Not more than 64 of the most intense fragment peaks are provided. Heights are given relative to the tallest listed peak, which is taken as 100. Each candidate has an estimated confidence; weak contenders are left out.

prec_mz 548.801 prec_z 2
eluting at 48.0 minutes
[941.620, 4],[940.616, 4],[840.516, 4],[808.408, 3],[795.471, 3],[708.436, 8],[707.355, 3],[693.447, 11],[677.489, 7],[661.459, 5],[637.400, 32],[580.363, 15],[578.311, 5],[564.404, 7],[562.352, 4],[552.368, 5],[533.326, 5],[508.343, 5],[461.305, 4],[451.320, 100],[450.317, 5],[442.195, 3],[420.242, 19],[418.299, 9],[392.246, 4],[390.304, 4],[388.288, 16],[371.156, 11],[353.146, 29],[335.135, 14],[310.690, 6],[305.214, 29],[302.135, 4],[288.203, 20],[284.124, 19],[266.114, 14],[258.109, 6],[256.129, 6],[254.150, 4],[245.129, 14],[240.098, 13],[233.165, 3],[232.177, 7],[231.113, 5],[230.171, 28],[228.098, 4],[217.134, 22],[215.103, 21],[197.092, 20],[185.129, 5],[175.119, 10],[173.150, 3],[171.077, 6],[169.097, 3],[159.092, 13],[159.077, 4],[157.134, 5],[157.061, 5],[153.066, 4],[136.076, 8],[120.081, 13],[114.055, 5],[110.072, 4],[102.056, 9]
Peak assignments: [(451.320, "y1"), (637.400, "y2"), (305.214, "tag ion"), (215.103, "b2"), (197.092, "b2-H2O"), (284.124, "b3-H2O"), (159.092, "imm(W)"), (371.156, "b4-H2O"), (708.436, "y3"), (114.055, "b1"), (302.135, "b3"), (795.471, "y4"), (442.195, "b5-H2O")]
Interpretation: [Acetyl]-ATSSAWK[TMTpro], 0.99
Modified residues: acetylation on the N-terminus and a TMTpro tag on K7; Monoisotopic mass: 1095.5885 Da; Share of listed intensity explained: 39%; Cleavages seen: 6 of 6; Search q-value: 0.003; Protein: 2,3-bisphosphoglycerate-independent phosphoglycerate mutase 1 (PGM1, O04499); Position in protein: 2-8; Taxon: Arabidopsis thaliana; Measured neutral mass: 1095.587 Da; Residues the ladder does not order: none

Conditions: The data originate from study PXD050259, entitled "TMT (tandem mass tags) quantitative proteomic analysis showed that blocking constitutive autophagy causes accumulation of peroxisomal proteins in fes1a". The sample was obtained from Arabidopsis thaliana. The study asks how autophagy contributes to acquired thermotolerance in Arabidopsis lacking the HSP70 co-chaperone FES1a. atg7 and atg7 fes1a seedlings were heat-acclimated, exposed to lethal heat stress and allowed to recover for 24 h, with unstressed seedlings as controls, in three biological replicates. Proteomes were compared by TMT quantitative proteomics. Proteins were cut into peptides with trypsin. The spectra come from Q Exactive HF, and fragmentation was by HCD.